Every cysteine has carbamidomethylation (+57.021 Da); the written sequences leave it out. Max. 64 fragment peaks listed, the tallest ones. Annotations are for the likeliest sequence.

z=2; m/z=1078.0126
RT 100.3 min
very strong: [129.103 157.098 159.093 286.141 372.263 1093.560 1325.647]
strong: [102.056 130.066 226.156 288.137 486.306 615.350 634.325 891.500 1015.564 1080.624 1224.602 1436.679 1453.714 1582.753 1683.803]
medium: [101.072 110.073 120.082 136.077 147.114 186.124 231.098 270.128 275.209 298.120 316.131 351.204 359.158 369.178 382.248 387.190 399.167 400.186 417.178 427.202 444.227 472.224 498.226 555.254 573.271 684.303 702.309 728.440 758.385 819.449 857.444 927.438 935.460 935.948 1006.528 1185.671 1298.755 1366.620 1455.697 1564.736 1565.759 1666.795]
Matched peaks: 129.103 = a2; 159.093 = W immonium; 157.098 = b2; 372.263 = y3; 1325.647 = y11; 286.141 = b3; 1093.560 = y9; 226.156 = internal PK; 486.306 = y4; 891.500 = y7; 1224.602 = y10; 1683.803 = y14; 1582.753 = y13; 1453.714 = y12; 615.350 = y5; 288.137 = internal WT; 102.056 = E immonium; 1436.679 = y12-NH3; 573.271 = b5; 147.114 = y1; 728.440 = y6; 399.167 = internal EWT-H2O; 316.131 = internal EW; 1006.528 = y8; 472.224 = b4; 444.227 = a4; 359.158 = internal TEQ; 275.209 = y2; 298.120 = internal EW-H2O; 684.303 = b6-H2O; 270.128 = internal WT-H2O; 101.072 = Q immonium; 136.077 = Y immonium; 417.178 = internal EWT; 1564.736 = y13-H2O; 702.309 = b6; 231.098 = internal TE
Top hit: GVEWTEQTMSDYLENPKK - near certain, 99%
Modified residues: none
Molecular formula: C94H143N23O33S
Precursor error: +7.8 ppm
Intensity explained: 76%
Bonds covered: 16 of 17
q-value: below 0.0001
Taxon: Candida albicans
Observed mass: 2154.011 Da
Order not fixed by the main ion series: G1-V2

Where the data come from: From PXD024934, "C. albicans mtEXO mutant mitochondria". Species of origin: Candida albicans. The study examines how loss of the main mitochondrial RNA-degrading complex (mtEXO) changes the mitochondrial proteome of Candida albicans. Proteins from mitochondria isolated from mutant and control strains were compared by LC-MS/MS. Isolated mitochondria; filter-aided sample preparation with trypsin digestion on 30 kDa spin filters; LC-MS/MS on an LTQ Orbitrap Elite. Recorded for this sample: material: isolated mitochondria; extract: FASP trypsin digest. Cleavage enzyme: trypsin. MS instrument: LTQ Orbitrap Elite | fragmentation: HCD.